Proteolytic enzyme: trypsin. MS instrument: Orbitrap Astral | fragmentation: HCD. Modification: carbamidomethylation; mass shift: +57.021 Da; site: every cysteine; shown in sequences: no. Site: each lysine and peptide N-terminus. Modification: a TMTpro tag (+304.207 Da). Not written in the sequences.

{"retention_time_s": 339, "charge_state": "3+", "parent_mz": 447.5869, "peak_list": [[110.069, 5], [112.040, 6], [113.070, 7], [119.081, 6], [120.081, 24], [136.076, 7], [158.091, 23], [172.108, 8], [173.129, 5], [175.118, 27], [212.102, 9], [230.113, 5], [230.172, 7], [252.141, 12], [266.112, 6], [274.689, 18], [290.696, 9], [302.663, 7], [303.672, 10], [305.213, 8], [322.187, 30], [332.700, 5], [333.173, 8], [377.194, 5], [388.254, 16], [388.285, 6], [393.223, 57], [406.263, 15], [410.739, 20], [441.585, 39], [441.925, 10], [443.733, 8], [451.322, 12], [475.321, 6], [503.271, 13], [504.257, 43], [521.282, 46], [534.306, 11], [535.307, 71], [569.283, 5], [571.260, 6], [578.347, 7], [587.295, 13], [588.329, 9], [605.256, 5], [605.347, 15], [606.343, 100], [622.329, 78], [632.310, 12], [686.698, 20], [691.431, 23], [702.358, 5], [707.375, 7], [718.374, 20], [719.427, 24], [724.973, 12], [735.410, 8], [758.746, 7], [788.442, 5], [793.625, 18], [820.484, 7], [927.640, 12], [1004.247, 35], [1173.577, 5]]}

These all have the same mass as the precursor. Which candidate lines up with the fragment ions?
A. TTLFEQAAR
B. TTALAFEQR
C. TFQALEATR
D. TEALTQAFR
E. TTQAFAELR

Final answer: D, TEALTQAFR. Matched fragment ions of the b and y series: 2 for A, 4 for B, 3 for C, 11 for D and 2 for E.

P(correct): 0.99
Matched peaks: 606.34: b3, 622.33: y5, 535.31: b2, 393.22: y3, 521.28: y4, 504.26: y4-NH3, 441.59: precursor-H2O^3+, 322.19: y2, 175.12: y1, 120.08: immonium F, 719.43: b4, 158.09: y1-NH3, 691.43: a4, 718.37: y6-NH3, 406.26: b1, 503.27: y4-H2O, 212.10: int(TQ-H2O), 588.33: b3-H2O, 735.41: y6, 305.21: cleaved tag, 578.35: a3, 302.66: y5-H2O^2+, 820.48: b5, 788.44: y7-H2O, 230.11: int(TQ)